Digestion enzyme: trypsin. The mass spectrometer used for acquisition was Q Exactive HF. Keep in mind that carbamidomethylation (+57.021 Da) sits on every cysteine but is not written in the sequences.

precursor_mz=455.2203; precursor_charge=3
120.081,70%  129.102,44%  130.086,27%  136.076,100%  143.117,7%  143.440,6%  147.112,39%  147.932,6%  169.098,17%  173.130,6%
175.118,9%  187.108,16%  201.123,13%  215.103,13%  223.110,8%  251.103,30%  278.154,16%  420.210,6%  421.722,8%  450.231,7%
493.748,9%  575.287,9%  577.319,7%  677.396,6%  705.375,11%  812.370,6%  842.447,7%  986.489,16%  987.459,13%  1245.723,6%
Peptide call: VDYSGHQWLMK
Posterior probability: 0.99
Alternative assignments: none close
Modified residues: none
Chemical formula: C62H90N16O17S
Mass error: +0.0 ppm
Intensity explained: 68%
Annotated peaks: y1-H2O at 129.102 | y1-NH3 at 130.086 | immonium Y at 136.076 | y1 at 147.112 | a2 at 187.108 | b2 at 215.103 | int YS-CO at 223.110 | int YS at 251.103 | y2 at 278.154 | y6^2 at 421.722 | y7^2 at 450.231 | y8^2 at 493.748 | y9^2 at 575.287 | y4 at 577.319 | y5 at 705.375 | y6 at 842.447 | y8 at 986.489